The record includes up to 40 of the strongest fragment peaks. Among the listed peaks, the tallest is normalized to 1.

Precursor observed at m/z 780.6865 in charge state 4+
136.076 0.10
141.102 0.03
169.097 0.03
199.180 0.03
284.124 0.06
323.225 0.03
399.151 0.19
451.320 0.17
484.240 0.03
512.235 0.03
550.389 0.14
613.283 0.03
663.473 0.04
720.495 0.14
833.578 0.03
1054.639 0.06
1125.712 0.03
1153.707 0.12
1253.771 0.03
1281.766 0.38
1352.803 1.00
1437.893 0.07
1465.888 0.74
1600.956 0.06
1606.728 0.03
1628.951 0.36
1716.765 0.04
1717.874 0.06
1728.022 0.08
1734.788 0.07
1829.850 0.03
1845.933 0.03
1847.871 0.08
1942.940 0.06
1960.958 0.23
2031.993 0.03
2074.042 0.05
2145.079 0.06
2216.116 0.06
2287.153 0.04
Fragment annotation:
451.320  y1 +K[TMTpro]
550.389  y2 +V
663.473  y3 +L
720.495  y4 +G
833.578  y5 +L
1717.874  b12
1845.933  b13 +Q
1960.958  b14 +D
2074.042  b15 +L
2145.079  b16 +A
2216.116  b17 +A
2287.153  b18 +A
1942.940  b14-18
136.076  Imm-Y
Sequence: [TMTpro]-ILQNSHGIEEEYQDLAAALGLVK[TMTpro]
Confidence: 0.99
Lower-ranked matches: none found
PTMs: a TMTpro tag on the N-terminus and a TMTpro tag on K23 | Molecular formula: C127[13C]14H229N31[15N]4O43 | Theoretical neutral mass: 3118.7160 Da | Intensity explained: 25% | Order taken from the database: I1-Y12

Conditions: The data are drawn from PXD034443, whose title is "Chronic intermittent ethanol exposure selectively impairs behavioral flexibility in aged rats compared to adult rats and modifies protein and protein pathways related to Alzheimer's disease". The sample material stems from Rattus norvegicus. Experimental condition: material: hippocampus; time: young adult (8 weeks old at start); tmt mix: ethanol gavage and water gavage rats; fraction: 9. The protease here was trypsin. Tandem mass spectra were obtained on Q Exactive HF.